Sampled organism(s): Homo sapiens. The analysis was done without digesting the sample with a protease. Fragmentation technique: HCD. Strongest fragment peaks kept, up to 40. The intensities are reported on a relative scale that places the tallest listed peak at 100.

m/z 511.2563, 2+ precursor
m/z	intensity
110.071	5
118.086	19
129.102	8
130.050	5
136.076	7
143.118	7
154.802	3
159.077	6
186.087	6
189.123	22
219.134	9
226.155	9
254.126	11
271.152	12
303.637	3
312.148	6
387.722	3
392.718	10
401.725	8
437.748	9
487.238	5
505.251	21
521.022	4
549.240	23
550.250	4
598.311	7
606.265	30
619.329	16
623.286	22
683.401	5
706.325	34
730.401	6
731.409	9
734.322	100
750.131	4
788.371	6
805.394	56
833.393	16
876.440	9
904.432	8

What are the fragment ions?
118.086 -> y1+; 136.076 -> immonium Y; 186.087 -> int GQ; 189.123 -> y2+; 254.126 -> b2-NH3+; 271.152 -> b2+; 303.637 -> b5++; 549.240 -> b4+; 606.265 -> b5+; 706.325 -> a6+; 734.322 -> b6+; 805.394 -> a7+; 833.393 -> b7+; 876.440 -> a8+; 904.432 -> b8+

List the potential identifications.
1) NRYDGQVAV | 0.99

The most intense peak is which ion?
The signal at m/z 734.322 is annotated b6+: the first 6 residues (NRYDGQ), charge 1+.

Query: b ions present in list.
b2, b4, b5, b6, b7 and b8.

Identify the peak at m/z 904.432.
You are looking at b8+ at m/z 904.432, which corresponds to the first 8 residues (NRYDGQVA), charge 1+.